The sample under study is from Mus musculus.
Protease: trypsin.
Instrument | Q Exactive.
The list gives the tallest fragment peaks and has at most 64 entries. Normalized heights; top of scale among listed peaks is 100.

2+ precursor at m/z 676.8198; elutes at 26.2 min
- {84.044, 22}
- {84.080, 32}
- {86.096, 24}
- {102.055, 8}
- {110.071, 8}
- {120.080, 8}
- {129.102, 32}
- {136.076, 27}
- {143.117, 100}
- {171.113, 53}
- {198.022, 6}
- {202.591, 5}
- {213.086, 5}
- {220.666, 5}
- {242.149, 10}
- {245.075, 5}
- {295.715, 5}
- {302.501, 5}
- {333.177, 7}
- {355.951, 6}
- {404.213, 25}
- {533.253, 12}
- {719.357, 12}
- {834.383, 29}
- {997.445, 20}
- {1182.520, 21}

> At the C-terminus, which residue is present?
K = lysine.

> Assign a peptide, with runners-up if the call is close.
AVANYDSVEAGEK
P(correct): 99%
Competing matches: none found

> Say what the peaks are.
333.177 y3 +GEK; 404.213 y4 +A; 533.253 y5 +E; 719.357 y7 +SV; 834.383 y8 +D; 997.445 y9 +Y; 1182.520 y11 +AN; 171.113 b2 +AV; 242.149 b3 +A; 129.102 y1-H2O; 143.117 a2; 84.044 immonium E-H2O; 84.080 immonium K-NH3; 102.055 immonium E; 136.076 immonium Y